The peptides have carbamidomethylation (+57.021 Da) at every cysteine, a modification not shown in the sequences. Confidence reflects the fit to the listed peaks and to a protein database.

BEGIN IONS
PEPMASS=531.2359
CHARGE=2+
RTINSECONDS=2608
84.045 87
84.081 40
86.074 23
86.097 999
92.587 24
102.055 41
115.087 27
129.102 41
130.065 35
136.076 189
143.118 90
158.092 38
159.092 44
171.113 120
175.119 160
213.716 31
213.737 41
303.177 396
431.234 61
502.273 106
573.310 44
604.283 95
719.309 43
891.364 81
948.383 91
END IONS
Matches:
* LGGDDWDQR (99%)
Modified residues: none
Mass error: -0.1 ppm
Explained intensity: 76%
Bond coverage: 6 of 8
Observed mass: 1060.457 Da
Residues the ladder does not order: G3-D4, W6-D7
Peak labels: Imm-L/I = 86.10, y(2) = 303.18, y(1) = 175.12, b(2) = 171.11, y(4) = 604.28, y(8) = 948.38, a(2) = 143.12, Imm-Q-17 = 84.05, y(7) = 891.36, Imm-W = 159.09, y(5) = 719.31, y(1)-17 = 158.09

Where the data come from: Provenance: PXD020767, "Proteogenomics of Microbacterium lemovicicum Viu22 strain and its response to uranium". The analysed material came from Microbacterium sp. LEw-1055. Conditions of this sample: strain: Viu22. The sample was digested using trypsin. Mass spectrometer: Q Exactive HF.